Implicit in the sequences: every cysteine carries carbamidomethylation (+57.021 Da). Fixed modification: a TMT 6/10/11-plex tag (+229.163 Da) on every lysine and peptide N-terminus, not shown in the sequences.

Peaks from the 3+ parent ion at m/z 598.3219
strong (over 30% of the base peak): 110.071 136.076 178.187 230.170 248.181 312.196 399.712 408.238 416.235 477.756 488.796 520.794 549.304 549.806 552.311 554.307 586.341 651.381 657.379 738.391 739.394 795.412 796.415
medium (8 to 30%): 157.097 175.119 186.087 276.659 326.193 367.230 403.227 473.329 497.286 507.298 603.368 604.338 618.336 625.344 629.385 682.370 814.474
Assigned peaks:
175.119 y1
497.286 y5
554.307 y6
625.344 y7
738.391 y8
795.412 y9
416.235 b2
586.341 b4
657.379 b5
629.385 a5
230.170 tag ion
Leading candidate: GEIGAVGNAGP(ox)AGPAGPR, probability 0.90
Chemical formula: C73[13C]4H126N23[15N]O25; Precursor mass error: +0.5 ppm; Matched intensity: 29%; Protein match: Collagen alpha-2(I) chain (COL1A2, P08123); Taxon: Homo sapiens; Neutral mass: 1791.944 Da

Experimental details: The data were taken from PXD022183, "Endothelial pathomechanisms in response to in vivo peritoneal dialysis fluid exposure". Sampled organism(s): Homo sapiens. Enzymatic digestion was performed using trypsin. Instrument and fragmentation method: Q Exactive, HCD.